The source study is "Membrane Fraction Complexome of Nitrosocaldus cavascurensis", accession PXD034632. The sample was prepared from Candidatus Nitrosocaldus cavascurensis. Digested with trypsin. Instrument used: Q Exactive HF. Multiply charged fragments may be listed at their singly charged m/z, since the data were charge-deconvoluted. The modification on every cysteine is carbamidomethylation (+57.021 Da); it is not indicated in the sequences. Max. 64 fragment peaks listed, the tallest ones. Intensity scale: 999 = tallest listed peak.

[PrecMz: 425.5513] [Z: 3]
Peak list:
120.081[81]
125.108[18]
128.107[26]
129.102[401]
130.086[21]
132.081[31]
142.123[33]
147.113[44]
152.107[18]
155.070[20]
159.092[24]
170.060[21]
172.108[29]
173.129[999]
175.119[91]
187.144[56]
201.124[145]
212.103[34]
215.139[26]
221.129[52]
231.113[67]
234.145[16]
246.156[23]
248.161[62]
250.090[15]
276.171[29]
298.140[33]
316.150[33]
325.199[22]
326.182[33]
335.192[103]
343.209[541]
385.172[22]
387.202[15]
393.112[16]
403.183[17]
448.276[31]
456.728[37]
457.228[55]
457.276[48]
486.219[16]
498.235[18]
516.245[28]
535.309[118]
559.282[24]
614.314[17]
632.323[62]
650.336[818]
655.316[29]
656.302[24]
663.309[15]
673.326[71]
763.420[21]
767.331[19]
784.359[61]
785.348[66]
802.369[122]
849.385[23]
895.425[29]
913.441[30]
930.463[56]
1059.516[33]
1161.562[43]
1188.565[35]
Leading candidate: no confident match
Neutral mass: 1273.632 Da